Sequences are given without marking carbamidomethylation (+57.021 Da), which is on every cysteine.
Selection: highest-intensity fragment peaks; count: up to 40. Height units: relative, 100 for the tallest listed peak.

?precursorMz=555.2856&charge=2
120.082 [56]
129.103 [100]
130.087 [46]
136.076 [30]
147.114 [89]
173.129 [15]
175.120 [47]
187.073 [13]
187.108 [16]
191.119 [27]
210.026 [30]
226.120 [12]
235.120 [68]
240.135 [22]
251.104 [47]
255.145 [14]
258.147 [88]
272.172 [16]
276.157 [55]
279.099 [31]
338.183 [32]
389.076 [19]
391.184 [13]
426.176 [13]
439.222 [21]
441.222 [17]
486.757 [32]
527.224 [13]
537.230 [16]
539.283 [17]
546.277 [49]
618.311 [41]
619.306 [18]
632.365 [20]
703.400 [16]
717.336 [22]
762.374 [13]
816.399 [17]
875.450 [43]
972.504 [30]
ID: HPGAS(+27.99)VGTVEK
ID confidence: moderate
Next best: none
Measured neutral mass: 1108.557 Da
Labelled peaks: 147.114 (y1) | 276.157 (y2) | 632.365 (y6) | 875.450 (y9) | 972.504 (y10) | 486.757 (y10++) | 235.120 (b2) | 129.103 (y1-H2O) | 130.087 (y1-NH3) | 258.147 (y2-H2O) | 717.336 (b8-H2O) | 816.399 (b9-H2O) | 546.277 (p-H2O++) | 187.073 (internal AS(+27.99)) | 226.120 (internal PGA)

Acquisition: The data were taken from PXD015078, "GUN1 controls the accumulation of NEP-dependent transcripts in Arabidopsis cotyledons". Derived from Arabidopsis thaliana. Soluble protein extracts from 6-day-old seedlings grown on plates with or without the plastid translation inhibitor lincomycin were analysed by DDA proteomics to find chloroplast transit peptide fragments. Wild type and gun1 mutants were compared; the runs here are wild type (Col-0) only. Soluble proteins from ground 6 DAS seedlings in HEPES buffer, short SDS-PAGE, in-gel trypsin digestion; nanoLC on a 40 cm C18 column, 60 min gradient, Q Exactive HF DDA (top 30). Sample conditions: strain: Col-0; genotype: wild type; material: seedlings (cotyledons); treatment: none (no lincomycin); time: 6 days after sowing; extract: soluble protein fraction. Proteins were digested with trypsin.